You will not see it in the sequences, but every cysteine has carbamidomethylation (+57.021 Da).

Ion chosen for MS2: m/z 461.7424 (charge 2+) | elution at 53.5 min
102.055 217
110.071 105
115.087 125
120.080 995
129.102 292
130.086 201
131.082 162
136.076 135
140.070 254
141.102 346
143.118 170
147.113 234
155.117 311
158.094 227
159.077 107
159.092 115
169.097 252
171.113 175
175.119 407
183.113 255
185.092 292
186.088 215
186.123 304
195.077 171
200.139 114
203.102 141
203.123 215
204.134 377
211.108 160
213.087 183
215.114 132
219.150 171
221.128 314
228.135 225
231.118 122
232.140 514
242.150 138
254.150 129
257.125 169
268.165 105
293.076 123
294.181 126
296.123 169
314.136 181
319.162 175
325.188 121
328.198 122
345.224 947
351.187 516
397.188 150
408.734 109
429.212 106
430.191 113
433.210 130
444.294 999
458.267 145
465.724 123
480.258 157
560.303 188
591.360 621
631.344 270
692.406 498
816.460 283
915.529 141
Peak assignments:
120.080  immonium F
129.102  y1-H2O
130.086  y1-NH3
131.082  a2
147.113  y1
159.077  b2
159.092  immonium W
294.181  y2
480.258  y3
Assignment: TGNAVWFK
Confidence in the match: 90%
Could also be: none
Formula: C44H63N11O11
Precursor mass error: -0.7 ppm
Matched intensity: 15%
Backbone bonds with an ion: 4 of 7
Source protein: L-threonine dehydratase (ilvA, Q1LRI6)
Residues: 92-99
Protein's organism: Cupriavidus metallidurans
Residues the ladder does not order: T1-G2, N3-V5

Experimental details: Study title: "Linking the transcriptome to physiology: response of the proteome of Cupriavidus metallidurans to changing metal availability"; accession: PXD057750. The origin of the sample is Cupriavidus metallidurans CH34. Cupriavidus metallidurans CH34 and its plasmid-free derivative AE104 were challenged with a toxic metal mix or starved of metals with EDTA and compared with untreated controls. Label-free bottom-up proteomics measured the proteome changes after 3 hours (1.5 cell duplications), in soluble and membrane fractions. Recorded for this sample: medium: Tris-buffered mineral salt medium with sodium gluconate. Digestion of the proteins employed trypsin. MS2 spectra: HCD, acquired on Orbitrap Exploris 480.